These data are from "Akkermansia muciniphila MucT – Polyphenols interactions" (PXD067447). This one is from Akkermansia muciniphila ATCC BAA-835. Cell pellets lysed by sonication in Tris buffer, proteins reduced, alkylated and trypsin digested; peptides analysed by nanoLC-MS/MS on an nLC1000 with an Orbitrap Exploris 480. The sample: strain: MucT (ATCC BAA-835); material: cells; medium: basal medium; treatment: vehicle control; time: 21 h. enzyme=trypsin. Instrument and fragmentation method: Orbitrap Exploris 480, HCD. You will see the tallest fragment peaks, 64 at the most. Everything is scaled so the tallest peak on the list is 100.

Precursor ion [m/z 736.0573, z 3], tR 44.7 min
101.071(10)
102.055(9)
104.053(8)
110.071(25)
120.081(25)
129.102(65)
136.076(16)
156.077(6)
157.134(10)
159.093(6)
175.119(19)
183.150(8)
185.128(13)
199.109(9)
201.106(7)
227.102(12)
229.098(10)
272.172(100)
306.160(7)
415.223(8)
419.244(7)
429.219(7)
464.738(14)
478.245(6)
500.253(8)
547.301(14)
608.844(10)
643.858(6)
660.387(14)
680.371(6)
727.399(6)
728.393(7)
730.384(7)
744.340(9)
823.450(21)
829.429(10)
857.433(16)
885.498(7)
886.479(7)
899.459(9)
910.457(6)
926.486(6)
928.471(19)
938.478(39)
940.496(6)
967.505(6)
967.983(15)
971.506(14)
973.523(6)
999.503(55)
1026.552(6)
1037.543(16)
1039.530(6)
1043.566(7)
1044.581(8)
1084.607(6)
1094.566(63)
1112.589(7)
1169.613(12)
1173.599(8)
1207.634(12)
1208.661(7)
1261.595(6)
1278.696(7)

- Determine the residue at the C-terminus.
  R = arginine.

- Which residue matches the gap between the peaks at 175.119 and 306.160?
  With a residue mass of 131.040, methionine (M) matches the gap of 131.041.

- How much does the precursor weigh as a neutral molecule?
  Taking the proton mass 1.00728 off the m/z and then multiplying by 3 gives 2205.150 Da.

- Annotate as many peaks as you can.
  175.12 y1 +R
306.16 y2 +M
419.24 y3 +L
547.30 y4 +Q
660.39 y5 +L
823.45 y6 +Y
938.48 y7 +D
1037.54 y8 +V
1094.57 y9 +G
1278.70 y11 +AI
744.34 b7
857.43 b8 +L
429.22 b8++
928.47 b9 +A
464.74 b9++
999.50 b10 +A
500.25 b10++
1112.59 b11 +I
1169.61 b12 +G
971.51 a10
730.38 parent-NH3+++
157.13 internal LA-CO
185.13 internal LA
101.07 immonium Q
104.05 immonium M
136.08 immonium Y

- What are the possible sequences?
  VMRDQGGLAAIGVDYLQLMR (0.99)

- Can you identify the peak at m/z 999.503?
  The ion observed at m/z 999.503 is b10. It represents the first 10 residues (VMRDQGGLAA), charge 1+.

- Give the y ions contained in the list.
  y1, y2, y3, y4, y5, y6, y7, y8, y9 and y11.